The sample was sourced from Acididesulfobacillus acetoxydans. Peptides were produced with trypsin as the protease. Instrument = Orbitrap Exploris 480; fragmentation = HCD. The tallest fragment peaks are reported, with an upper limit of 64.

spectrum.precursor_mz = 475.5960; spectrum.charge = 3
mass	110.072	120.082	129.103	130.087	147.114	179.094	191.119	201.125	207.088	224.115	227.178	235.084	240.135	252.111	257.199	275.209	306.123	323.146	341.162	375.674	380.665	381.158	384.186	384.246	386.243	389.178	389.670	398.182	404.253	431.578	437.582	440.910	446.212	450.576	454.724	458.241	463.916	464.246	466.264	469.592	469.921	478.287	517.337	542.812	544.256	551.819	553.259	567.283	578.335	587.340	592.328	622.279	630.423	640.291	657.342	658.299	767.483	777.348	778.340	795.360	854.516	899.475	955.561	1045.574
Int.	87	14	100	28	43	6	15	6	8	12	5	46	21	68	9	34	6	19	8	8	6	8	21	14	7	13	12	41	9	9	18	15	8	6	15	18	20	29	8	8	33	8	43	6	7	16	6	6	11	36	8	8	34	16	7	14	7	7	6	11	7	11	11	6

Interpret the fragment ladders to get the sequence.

The precursor ion (m/z 475.5960, charge 3+) has a neutral mass of 1423.766 Da.

y series | from C-terminus | start H2O + H+ (19.018):
y1 147.114: +128.096 = K
y2 275.209: +128.095 = K
y3 404.253: +129.044 = E
y4 517.337: +113.084 = L/I
y5 630.423: +113.086 = L/I
y6 767.483: +137.060 = H
y7 854.516: +87.033 = S
y8 955.561: +101.045 = T
The last y ion falls 469.21 short of MH+, which corresponds to a gap, not read here

b ladder from the N-terminus, baseline proton = 1.007:
b2 252.111: +251.104 = a gap that could be H + N
b3 323.146: +71.035 = A
b? 658.299: +335.153 = a gap, not read here
b? 795.360: +137.061 = H

Across the two ladders, b 323.146 to the complement of y 955.561: 147.07 = F

So far the sequence reads <gap 251.104>AFTSHLLEKK, with masses in place of the unread parts. L = Leu or Ile.

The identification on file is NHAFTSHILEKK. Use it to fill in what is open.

Gap 251.104 -> NH (251.102)
The whole peptide comes to 1423.757 Da, against 1423.766 measured.

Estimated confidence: near certain
Peak annotations:
110.072 → H immonium
120.082 → F immonium
129.103 → y1-18
130.087 → y1-17
147.114 → y1
224.115 → a2
227.178 → int. IL
235.084 → b2-17
252.111 → b2
257.199 → y2-18
275.209 → y2
306.123 → b3-17
323.146 → b3
384.246 → y6^2
386.243 → y3-18
389.178 → b7-18^2
389.670 → b7-17^2
398.182 → b7^2
404.253 → y3
437.582 → y11^3
446.212 → b8-17^2
454.724 → b8^2
469.592 → p-18^3
469.921 → p-17^3
478.287 → y8^2
517.337 → y4
542.812 → y9-18^2
551.819 → y9^2
553.259 → b5-18
578.335 → y10-18^2
587.340 → y10^2
630.423 → y5
640.291 → b6-18
658.299 → b6
767.483 → y6
777.348 → b7-18
778.340 → b7-17
795.360 → b7
854.516 → y7
955.561 → y8